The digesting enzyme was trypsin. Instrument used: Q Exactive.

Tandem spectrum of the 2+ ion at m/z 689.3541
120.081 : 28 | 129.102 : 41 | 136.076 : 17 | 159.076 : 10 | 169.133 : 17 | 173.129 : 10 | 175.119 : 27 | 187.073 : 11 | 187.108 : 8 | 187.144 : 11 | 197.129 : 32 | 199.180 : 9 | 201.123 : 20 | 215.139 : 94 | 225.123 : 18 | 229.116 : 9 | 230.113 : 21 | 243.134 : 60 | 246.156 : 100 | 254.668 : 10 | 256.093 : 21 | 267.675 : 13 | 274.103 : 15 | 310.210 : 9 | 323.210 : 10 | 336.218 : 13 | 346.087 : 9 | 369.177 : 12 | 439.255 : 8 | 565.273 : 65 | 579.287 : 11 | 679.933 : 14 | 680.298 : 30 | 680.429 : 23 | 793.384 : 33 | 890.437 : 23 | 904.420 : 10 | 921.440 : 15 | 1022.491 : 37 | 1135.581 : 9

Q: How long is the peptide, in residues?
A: 12 residues.

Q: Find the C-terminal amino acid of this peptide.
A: Residue: arginine (R).

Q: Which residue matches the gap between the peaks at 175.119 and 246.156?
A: The gap is 71.037, which matches alanine (A), residue mass 71.037.

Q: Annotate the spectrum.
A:
- y1 +R, 175.12
- y2 +A, 246.16
- y5 +GFD, 565.27
- y6 +D, 680.30
- y7 +L, 793.38
- y8 +Q, 921.44
- y9 +T, 1022.49
- y10 +I, 1135.58
- b2 +EL, 243.13
- y8-NH3, 904.42
- b2-H2O, 225.12
- b4-H2O, 439.26
- a2, 215.14
- internal DA-CO, 159.08
- internal DA, 187.07
- internal LD-CO, 201.12
- internal LD, 229.12
- internal TQ, 230.11
- F immonium, 120.08

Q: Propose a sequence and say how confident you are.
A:
#1 ELITQLDGFDAR, probability 0.99

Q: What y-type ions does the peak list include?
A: y1, y2, y5, y6, y7, y8, y9 and y10.

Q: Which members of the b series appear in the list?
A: b2.